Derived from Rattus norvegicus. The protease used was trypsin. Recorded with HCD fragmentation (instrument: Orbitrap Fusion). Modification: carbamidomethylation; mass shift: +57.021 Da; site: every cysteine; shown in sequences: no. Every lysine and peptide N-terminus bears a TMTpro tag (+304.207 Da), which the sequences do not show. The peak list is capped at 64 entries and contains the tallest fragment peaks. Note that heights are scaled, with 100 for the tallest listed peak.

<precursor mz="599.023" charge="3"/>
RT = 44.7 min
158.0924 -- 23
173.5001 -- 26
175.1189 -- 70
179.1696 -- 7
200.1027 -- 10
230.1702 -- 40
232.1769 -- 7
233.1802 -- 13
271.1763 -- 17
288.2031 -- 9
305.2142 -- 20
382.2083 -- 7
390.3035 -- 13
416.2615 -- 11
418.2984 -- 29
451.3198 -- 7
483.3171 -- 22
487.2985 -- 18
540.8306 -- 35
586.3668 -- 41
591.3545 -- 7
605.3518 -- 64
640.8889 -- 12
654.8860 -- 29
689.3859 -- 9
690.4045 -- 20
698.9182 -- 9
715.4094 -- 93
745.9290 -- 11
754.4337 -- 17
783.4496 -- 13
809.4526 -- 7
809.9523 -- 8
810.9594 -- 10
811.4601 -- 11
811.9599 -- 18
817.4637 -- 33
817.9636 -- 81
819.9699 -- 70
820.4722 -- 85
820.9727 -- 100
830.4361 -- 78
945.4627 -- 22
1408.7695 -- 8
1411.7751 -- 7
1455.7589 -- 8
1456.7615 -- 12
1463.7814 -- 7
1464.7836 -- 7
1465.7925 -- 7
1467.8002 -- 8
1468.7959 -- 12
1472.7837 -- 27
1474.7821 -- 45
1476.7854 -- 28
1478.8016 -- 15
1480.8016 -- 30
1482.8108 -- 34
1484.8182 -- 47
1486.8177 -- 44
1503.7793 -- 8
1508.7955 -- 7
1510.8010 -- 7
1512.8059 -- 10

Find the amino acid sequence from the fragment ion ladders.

Given a precursor m/z of 599.023 and a charge of 3+, the neutral mass equals 1794.047 Da.

y series, read from the C-terminus, starting from water plus a proton (19.018):
y1 175.1189: +156.1011 = R
y2 288.2031: +113.0842 = L/I
y3 416.2615: +128.0584 = Q
y4 487.2985: +71.0370 = A
y5 586.3668: +99.0683 = V
y6 715.4094: +129.0426 = E
y7 830.4361: +115.0267 = D
y8 945.4627: +115.0266 = D
From: last y ion; to: whole peptide (MH+); difference: 849.59 = a mass that would fit K(+304.21) + L/I, after taking off the terminal +304.21

From these steps alone: <gap 849.59>DDEVAQLR. I and L are not distinguished.

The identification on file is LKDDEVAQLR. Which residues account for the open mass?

[+304.2071]-LK[+304.2071] weighs 849.593, for the gap of 849.59.
Whole peptide: calculated 1794.050 Da, measured 1794.047.

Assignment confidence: 0.99
Fragment annotation: 158.0924: y1-NH3, 175.1189: y1, 271.1763: y2-NH3, 288.2031: y2, 305.2142: tag ion, 390.3035: a1, 416.2615: y3, 418.2984: b1, 483.3171: b3²⁺, 487.2985: y4, 540.8306: b4²⁺, 586.3668: y5, 605.3518: b5²⁺, 654.8860: b6²⁺, 689.3859: y9²⁺, 690.4045: b7²⁺, 715.4094: y6, 754.4337: b8²⁺, 830.4361: y7, 945.4627: y8